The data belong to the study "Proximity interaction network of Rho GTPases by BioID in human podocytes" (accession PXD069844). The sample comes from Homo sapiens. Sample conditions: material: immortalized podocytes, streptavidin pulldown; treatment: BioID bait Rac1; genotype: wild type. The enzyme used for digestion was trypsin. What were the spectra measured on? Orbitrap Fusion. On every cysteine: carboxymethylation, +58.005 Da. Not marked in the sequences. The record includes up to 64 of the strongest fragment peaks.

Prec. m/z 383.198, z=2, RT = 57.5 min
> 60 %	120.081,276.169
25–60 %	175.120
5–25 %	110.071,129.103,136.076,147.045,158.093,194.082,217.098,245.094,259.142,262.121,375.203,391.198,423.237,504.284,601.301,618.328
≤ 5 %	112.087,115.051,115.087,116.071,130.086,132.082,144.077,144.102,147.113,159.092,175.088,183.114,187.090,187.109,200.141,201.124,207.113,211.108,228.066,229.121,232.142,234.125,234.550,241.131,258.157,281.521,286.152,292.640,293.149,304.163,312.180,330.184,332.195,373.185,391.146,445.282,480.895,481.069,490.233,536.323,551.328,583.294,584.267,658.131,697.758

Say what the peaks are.
| m/z | ion |
|---|---|
| 120.081 | imm. F |
| 276.169 | y2 |
| 175.120 | y1 |
| 375.203 | b4 |
| 504.284 | y4 |
| 391.198 | y3 |
| 158.093 | y1-NH3 |
| 262.121 | b3 |
| 259.142 | y2-NH3 |
| 490.233 | b5 |
| 112.087 | imm. R-NH3 |
| 234.125 | a3 |
| 201.124 | LD-CO internal |
| 115.051 | b2 |
| 258.157 | y2-H2O |
| 373.185 | y3-H2O |
| 229.121 | LD internal |

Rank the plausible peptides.
GGFLDTR
Certainty: probable

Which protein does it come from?
SHC-transforming protein 3 (SHC3, Q92529), residues 353 to 359.